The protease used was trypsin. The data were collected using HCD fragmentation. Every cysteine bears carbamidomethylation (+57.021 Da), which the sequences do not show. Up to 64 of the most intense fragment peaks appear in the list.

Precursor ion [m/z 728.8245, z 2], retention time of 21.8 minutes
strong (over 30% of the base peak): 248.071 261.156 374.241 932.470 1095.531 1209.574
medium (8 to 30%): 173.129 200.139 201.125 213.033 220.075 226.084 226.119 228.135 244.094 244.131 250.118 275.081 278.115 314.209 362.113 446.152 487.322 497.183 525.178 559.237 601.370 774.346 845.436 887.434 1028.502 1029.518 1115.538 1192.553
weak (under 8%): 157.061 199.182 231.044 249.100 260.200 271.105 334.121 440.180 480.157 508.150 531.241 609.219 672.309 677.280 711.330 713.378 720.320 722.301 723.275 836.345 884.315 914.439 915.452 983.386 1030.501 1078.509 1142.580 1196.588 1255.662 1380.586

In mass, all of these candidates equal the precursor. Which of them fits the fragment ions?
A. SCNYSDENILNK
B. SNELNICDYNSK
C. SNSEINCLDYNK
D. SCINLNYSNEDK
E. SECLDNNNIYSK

Pick A, SCNYSDENILNK.

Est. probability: 99%
Peak annotations:
internal-NI-CO: 200.139
a2: 220.075
internal-EN-H2O: 226.084
internal-NI: 228.135
internal-EN: 244.094
y2-NH3: 244.131
b2: 248.071
internal-NY-CO: 250.118
y2: 261.156
internal-CN: 275.081
internal-NY: 278.115
a3: 334.121
b3: 362.113
y3: 374.241
internal-SDEN: 446.152
y4: 487.322
a4: 497.183
b4-NH3: 508.150
b4: 525.178
y5: 601.370
y6-NH3: 713.378
y7: 845.436
y8-NH3: 915.452
y8: 932.470
y9-NH3: 1078.509
y9: 1095.531
y10-NH3: 1192.553
y10: 1209.574